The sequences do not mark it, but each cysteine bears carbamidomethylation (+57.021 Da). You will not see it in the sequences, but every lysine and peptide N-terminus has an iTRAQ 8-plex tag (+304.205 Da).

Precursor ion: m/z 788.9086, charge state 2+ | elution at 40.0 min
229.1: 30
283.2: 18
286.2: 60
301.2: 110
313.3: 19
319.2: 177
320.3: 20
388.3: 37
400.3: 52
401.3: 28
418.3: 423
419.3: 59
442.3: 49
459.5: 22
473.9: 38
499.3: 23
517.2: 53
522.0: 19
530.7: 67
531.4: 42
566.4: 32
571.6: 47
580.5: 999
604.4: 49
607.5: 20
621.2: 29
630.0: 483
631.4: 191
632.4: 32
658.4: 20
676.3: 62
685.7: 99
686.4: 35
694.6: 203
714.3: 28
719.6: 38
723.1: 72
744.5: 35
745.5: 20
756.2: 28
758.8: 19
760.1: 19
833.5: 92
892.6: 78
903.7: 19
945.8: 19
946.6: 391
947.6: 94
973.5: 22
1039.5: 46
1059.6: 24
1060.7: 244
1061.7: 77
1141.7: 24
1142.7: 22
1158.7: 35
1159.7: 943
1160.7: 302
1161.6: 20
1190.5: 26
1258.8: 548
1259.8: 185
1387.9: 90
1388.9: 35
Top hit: LGEDNINVVEGN
ID confidence: very strong
Could also be: none in contention
Calculated monoisotopic mass: 1575.8047 Da | Error: -1.3 ppm | Intensity explained: 55% | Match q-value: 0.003 | Neutral mass: 1575.803 Da | Termini: one end was not made by the enzyme
Labelled peaks: 319.2 (y3), 418.3 (y4), 517.2 (y5), 631.4 (y6), 744.5 (y7), 973.5 (y9), 604.4 (b3), 719.6 (b4), 833.5 (b5), 946.6 (b6), 1060.7 (b7), 1258.8 (b9), 1387.9 (b10), 301.2 (y3-H2O), 400.3 (y4-H2O), 499.3 (y5-H2O), 1159.7 (y11 or b8), 419.3 (y4 iso1), 632.4 (y6 iso1), 745.5 (y7 iso1), 947.6 (b6 iso1), 1061.7 (b7 iso1), 1259.8 (b9 iso1), 1388.9 (b10 iso1)

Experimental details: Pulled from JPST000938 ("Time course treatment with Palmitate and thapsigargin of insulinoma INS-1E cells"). Sample source (organism): Rattus rattus. Sample details: material: INS-1E insulinoma cells; strain: INS-1E. Proteins were cut into peptides with trypsin. Acquired on LTQ Orbitrap Velos with CID. MS2 resolution: low (0.5 m/z tolerance).